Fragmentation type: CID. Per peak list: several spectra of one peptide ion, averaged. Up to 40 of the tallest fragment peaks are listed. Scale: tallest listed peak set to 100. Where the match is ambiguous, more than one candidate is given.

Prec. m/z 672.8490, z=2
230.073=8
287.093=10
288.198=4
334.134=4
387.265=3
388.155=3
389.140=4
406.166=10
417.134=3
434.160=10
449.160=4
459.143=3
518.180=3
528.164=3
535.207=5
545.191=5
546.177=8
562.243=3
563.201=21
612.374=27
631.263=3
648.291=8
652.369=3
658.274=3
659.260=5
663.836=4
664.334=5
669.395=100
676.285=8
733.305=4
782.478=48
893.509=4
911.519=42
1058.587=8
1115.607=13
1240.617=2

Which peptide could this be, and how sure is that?
#1 NDGFEIGPQVLR: 99%

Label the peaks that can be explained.
288.20	y(2)+
387.27	y(3)+
612.37	y(5)+
669.40	y(6)+
782.48	y(7)+
911.52	y(8)+
1058.59	y(9)+
1115.61	y(10)+
230.07	b(2)+
287.09	b(3)+
434.16	b(4)+
563.20	b(5)+
676.29	b(6)+
733.31	b(7)+
652.37	y(6)-NH3+
893.51	y(8)-H2O+
417.13	b(4)-NH3+
545.19	b(5)-H2O+
546.18	b(5)-NH3+
658.27	b(6)-H2O+
659.26	b(6)-NH3+
406.17	a(4)+
535.21	a(5)+
648.29	a(6)+
663.84	precursor-H2O++
334.13	internal-GFE
449.16	internal-DGFE
664.33	precursor-H2O++ isotope

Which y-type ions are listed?
y2, y3, y5, y6, y7, y8, y9 and y10.